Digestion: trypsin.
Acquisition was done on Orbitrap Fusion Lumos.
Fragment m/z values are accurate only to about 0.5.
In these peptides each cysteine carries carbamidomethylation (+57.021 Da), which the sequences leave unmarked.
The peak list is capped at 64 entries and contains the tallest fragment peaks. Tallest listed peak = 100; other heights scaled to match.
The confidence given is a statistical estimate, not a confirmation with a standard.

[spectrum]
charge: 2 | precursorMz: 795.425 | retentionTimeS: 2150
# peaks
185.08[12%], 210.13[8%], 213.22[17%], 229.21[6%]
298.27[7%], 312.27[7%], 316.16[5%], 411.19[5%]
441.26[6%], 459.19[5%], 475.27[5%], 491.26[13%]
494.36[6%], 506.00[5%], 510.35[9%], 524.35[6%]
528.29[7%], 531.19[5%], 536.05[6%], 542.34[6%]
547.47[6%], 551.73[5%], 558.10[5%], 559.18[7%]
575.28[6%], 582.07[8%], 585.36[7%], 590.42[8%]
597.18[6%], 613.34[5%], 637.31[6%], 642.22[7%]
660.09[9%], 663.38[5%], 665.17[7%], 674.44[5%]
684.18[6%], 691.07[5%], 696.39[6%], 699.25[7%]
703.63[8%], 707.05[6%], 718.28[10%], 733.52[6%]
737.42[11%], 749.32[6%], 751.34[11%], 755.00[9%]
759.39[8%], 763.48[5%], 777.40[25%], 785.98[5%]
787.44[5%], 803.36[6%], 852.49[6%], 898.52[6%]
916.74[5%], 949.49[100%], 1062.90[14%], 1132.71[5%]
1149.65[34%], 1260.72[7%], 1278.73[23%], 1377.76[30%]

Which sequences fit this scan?
IVVESLPDFVSQEK, almost certain, 99%

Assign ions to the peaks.
949.49 y8; 1149.65 y10; 1377.76 y12; 1278.73 y11; 213.22 b2; 491.26 y4; 185.08 a2; 737.42 y6; 510.35 b5-H2O; 590.42 y5; 1260.72 y11-H2O; 528.29 b5; 312.27 b3; 852.49 y7; 441.26 b4; 1132.71 y10-NH3; 475.27 y8 2+

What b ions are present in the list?
b2, b3, b4 and b5.

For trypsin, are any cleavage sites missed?
Count: 0.

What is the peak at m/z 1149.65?
The peak at m/z 1149.65 is assigned to y10, which represents the last 10 residues (SLPDFVSQEK), charge 1+.